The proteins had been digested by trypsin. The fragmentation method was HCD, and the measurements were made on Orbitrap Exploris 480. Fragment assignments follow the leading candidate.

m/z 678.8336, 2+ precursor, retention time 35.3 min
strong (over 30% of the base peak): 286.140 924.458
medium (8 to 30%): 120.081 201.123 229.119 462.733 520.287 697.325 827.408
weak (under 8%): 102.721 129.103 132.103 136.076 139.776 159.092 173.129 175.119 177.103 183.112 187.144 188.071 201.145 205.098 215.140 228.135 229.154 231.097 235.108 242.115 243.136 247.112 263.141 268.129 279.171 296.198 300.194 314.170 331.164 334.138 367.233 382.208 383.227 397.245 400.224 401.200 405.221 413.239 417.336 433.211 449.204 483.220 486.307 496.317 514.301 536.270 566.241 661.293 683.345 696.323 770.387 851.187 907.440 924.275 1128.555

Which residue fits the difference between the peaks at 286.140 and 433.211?
Observed difference: 147.071. Matching residue: phenylalanine (F). Residue mass: 147.068.

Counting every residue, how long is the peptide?
A total of 12 residues.

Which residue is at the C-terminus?
Arginine, symbol R.

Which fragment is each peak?
| m/z | ion |
|---|---|
| 175.119 | y1 +R |
| 520.287 | y4 +PFT |
| 683.345 | y5 +Y |
| 770.387 | y6 +S |
| 827.408 | y7 +G |
| 924.458 | y8 +P |
| 462.733 | y8(2+) |
| 536.270 | y9(2+) +F |
| 1128.555 | y10 +G |
| 229.119 | b2 +DL |
| 286.140 | b3 +G |
| 433.211 | b4 +F |
| 405.221 | y3-H2O |
| 907.440 | y8-NH3 |
| 268.129 | b3-H2O |
| 201.123 | a2 |
| 177.103 | int GF-CO |
| 205.098 | int GF |
| 242.115 | int PGS |
| 120.081 | F immonium |
| 136.076 | Y immonium |

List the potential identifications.
DLGFPGSYPFTR
Match confidence: 99%
Lower-ranked matches: none

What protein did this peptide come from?
methylmalonyl-CoA mutase (SAMN02745218_00349, A0A1M4TY95, Desulfofundulus australicus), residues 60 to 71; the same sequence is also encoded elsewhere (other genes: 2).

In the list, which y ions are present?
y1, y4, y5, y6, y7, y8, y9 and y10.

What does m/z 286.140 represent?
Peak m/z 286.140 -> b3: the first 3 residues (DLG), charge 1+.

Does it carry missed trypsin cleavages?
No missed sites.